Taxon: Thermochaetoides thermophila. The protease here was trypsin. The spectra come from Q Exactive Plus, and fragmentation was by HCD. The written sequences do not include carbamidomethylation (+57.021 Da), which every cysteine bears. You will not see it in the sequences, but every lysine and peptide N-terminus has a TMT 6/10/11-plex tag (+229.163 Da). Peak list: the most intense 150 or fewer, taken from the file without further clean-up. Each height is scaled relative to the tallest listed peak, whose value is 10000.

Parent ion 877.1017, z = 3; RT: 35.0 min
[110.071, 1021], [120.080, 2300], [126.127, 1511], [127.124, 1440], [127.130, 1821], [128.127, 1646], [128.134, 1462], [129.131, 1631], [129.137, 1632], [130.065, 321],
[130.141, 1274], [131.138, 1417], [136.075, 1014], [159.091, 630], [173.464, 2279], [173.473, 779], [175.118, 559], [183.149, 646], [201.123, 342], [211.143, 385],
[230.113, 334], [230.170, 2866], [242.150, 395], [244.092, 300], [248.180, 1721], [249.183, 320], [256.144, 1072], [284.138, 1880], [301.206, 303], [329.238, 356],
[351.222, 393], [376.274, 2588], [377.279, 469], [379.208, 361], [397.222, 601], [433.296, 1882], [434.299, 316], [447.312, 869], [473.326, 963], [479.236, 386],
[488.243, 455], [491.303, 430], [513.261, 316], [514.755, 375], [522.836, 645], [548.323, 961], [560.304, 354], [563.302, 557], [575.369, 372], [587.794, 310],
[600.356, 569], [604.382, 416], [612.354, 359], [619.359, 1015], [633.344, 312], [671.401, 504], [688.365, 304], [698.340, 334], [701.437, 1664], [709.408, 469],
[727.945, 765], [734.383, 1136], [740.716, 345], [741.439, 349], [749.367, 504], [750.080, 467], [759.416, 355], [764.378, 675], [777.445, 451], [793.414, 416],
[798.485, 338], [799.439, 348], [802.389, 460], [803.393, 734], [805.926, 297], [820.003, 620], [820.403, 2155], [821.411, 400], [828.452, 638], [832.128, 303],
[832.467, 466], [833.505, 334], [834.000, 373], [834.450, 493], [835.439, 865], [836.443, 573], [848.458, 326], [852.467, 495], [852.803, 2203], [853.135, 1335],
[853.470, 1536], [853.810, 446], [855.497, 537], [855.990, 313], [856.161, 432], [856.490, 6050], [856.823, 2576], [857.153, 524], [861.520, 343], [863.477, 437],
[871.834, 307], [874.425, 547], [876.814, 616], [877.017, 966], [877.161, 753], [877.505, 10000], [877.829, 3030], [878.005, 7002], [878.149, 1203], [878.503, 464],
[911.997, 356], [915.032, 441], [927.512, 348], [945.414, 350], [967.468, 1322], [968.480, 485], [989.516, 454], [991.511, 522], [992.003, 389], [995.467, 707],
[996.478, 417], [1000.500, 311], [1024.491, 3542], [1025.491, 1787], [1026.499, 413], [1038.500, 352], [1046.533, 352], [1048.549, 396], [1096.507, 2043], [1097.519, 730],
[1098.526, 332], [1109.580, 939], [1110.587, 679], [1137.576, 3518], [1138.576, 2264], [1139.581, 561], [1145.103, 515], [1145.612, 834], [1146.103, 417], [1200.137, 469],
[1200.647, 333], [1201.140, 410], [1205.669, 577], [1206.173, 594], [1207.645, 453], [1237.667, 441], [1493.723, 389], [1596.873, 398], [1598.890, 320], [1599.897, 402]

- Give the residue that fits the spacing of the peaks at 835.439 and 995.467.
  The distance between the peaks is 160.028, which fits the residue mass of cysteine (C) with carbamidomethylation, 160.031.

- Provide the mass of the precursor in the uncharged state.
  It is 2628.283 Da, since (m/z − 1.00728) × 3 gives that value.

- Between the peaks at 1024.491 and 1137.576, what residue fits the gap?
  Between the peaks lies a gap of 113.085, matching leucine or isoleucine (L/I), for which the residue mass is 113.084.

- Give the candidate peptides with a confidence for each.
  1. AFDEGAFGLPWLTCTN[+0.9840]ADGK 0.99

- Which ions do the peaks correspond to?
  376.274  y1 +K
433.296  y2 +G
548.323  y3 +D
619.359  y4 +A
734.383  y5 +N[+0.9840]
835.439  y6 +T
995.467  y7 +C
1096.507  y8 +T
698.340  y10^2 +WL
301.206  b1 +A
563.302  b3 +FD
749.367  b5 +EG
820.403  b6 +A
967.468  b7 +F
1024.491  b8 +G
1137.576  b9 +L
802.389  b6-H2O
1109.580  a9
244.092  internal ADG
397.222  internal LPW
120.080  Imm-F
159.091  Imm-W
230.170  tag ion
126.127  reporter
127.124  reporter
127.130  reporter
128.127  reporter
128.134  reporter
129.131  reporter
129.137  reporter
130.141  reporter
131.138  reporter
377.279  y1 iso1
434.299  y2 iso1
821.411  b6 iso1
836.443  y6 iso1
968.480  b7 iso1
996.478  y7 iso1
1025.491  b8 iso1
1026.499  b8 iso2
1097.519  y8 iso1
1098.526  y8 iso2
1110.587  a9 iso1
1138.576  b9 iso1
1139.581  b9 iso2

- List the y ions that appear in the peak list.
  y1, y2, y3, y4, y5, y6, y7, y8 and y10.

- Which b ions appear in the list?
  b1, b3, b5, b6, b7, b8 and b9.

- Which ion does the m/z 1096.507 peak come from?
  The peak at m/z 1096.507 comes from y8, that is, the last 8 residues (TCTNADGK), charge 1+.